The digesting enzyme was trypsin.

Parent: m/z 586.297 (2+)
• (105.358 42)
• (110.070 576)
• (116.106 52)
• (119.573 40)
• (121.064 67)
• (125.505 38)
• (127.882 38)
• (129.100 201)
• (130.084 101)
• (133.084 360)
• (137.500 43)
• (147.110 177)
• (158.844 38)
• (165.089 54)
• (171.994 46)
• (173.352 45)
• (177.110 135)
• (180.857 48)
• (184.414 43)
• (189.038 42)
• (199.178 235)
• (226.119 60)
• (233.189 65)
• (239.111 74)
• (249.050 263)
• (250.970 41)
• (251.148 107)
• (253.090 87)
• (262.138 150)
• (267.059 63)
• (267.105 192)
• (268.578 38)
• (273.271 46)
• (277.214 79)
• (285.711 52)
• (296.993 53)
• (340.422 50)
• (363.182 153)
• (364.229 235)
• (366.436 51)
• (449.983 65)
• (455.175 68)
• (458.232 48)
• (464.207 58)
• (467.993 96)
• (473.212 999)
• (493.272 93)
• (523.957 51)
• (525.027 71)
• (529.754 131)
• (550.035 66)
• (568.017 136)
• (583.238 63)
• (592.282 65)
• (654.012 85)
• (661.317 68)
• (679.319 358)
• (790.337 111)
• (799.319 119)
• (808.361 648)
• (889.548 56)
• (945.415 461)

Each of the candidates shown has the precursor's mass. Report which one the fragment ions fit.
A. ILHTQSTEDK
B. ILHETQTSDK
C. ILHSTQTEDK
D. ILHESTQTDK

D.

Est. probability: 0.99
Peak identities: y(8)^2 473.212; y(7) 808.361; imm. H 110.070; y(8) 945.415; y(6) 679.319; b(3) 364.229; a(2) 199.178; y(1)-H2O 129.100; internal HE 267.105; y(1) 147.110; y(3) 363.182; y(2) 262.138; y(9)^2 529.754; internal LH 251.148; y(1)-NH3 130.084; b(4) 493.272; internal HE-CO 239.111; y(6)-H2O 661.317; y(5) 592.282; y(8)-H2O^2 464.207